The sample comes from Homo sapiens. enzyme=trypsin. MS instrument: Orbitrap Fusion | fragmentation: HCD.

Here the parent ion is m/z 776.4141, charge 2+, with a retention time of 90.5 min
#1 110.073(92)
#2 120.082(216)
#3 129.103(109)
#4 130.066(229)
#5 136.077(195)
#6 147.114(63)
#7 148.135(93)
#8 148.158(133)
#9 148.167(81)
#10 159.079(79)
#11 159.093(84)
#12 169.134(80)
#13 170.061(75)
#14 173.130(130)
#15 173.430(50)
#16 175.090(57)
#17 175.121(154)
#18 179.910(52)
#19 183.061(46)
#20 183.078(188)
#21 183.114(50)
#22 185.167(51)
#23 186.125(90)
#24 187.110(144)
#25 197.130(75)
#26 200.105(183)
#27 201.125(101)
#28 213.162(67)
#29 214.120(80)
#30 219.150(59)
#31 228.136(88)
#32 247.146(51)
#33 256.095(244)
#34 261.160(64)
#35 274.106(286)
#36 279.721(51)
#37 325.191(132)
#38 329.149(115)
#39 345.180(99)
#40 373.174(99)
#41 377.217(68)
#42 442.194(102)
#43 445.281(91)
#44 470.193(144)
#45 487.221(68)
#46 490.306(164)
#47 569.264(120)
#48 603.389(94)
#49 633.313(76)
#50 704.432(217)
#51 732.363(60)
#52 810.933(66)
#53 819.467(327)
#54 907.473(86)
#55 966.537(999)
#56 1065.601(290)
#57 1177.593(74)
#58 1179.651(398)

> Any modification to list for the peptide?
Yes, this peptide carries deamidation on N8.

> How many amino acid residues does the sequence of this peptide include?
14 residues.

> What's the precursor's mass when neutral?
Neutral mass: 1550.814 Da; formula: (m/z − 1.00728) × 2.

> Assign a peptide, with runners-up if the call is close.
  GTDVNVFN(deam)TILTTR | high

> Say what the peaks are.
y1 175.121; y3 377.217; y4 490.306; y5 603.389; y6 704.432; y7 819.467; y8 966.537; y9 1065.601; y10 1179.651; b2 159.079; b3 274.106; b4 373.174; b5 487.221; b3-H2O 256.095; b5-NH3 470.193; b6-NH3 569.264; a4 345.180; int(VN-CO) 186.125; int(VN) 214.120; int(VF-CO) 219.150; int(VF) 247.146; int(DVN) 329.149; immonium F 120.082

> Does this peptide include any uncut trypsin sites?
Missed cleavages: none.

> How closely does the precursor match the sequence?
The expected m/z is 776.4043, making the error +12.6 ppm.

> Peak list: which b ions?
b2, b3, b4 and b5.